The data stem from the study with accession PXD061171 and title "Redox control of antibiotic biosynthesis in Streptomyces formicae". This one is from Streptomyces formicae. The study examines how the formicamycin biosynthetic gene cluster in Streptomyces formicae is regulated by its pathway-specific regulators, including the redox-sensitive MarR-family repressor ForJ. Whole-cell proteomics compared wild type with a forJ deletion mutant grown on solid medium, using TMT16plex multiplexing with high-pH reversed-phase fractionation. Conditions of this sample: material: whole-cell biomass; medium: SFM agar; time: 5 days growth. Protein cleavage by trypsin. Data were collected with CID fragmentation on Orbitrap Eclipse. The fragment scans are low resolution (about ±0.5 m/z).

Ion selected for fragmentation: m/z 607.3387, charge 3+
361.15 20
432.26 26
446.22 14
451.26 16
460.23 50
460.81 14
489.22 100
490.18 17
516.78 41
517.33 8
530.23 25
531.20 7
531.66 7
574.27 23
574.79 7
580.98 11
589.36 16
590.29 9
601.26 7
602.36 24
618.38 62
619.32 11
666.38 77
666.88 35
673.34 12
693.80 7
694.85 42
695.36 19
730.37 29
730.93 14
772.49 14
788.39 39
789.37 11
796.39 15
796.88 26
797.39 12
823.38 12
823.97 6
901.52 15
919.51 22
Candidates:
1. (+304.21)-AELPGFLDAIGAWR - 99%
PTMs: a TMTpro tag on the N-terminus; Chemical formula: C79[13C]7H131N19[15N]2O22; Theoretical neutral mass: 1818.9953 Da; Matched intensity: 72%; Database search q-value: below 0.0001
Explained peaks: y4 489.22 | b10 2+ 666.38 | b3 618.38 | b6 2+ 460.23 | b11 2+ 694.85 | b7 2+ 516.78 | y7 788.39 | b12 2+ 730.37 | y3 432.26 | y5 602.36 | b8 2+ 574.27 | b6 919.51 | y2 361.15 | y4 iso1 490.18 | y8 2+ 451.26 | y8 901.52 | b5 772.49 | y6 673.34 | b13 2+ 823.38 | b3 iso1 619.32 | y7 iso1 789.37